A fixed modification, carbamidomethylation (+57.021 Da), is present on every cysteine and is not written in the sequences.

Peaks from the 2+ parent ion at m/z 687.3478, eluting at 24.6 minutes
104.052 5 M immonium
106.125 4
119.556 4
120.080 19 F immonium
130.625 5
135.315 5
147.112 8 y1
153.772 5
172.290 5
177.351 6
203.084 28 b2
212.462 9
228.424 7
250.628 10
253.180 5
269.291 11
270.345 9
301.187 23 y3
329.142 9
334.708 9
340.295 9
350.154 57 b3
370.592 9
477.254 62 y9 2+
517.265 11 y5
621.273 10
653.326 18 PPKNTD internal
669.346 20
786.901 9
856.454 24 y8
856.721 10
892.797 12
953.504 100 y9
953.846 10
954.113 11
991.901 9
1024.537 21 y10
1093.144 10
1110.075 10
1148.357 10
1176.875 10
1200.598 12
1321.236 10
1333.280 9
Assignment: MAFAPPKNTDGPK
How sure: near certain, 99%
Other contenders: none
Modified residues: none; Error: +0.1 ppm; Explained intensity: 57%; Backbone bonds with an ion: 7 of 12; Precursor neutral mass: 1372.681 Da; Residues the ladder does not order: M1-A2, P6-N8, T9-D10, G11-P12

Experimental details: Experimental condition: run type: standard. Which fragmentation method? HCD. Material: synthetic peptides.